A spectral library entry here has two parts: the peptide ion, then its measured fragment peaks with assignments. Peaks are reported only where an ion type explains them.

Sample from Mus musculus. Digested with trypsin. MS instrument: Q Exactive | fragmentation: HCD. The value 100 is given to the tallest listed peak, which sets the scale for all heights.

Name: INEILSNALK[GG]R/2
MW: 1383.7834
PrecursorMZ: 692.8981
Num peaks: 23
175.1187 21 y1+
200.1394 3 a2+
211.1078 9 b2-NH3+
215.1395 3 int EI-CO
216.0977 4 int NE-CO
226.0820 3 int NE-H2O
228.1339 48 b2+
243.1336 3 int EI
244.0922 25 int NE
329.1805 4 a3+
340.1501 13 b3-NH3+
357.1767 100 b3+
417.2563 4 y2+
442.2649 3 a4+
453.2336 3 b4-NH3+
470.2613 16 b4+
530.3384 5 y3+
601.3750 10 y4+
715.4191 19 y5+
802.4514 68 y6+
915.5374 82 y7+
1028.6276 25 y8+
1157.6677 18 y9+
Match confidence: very high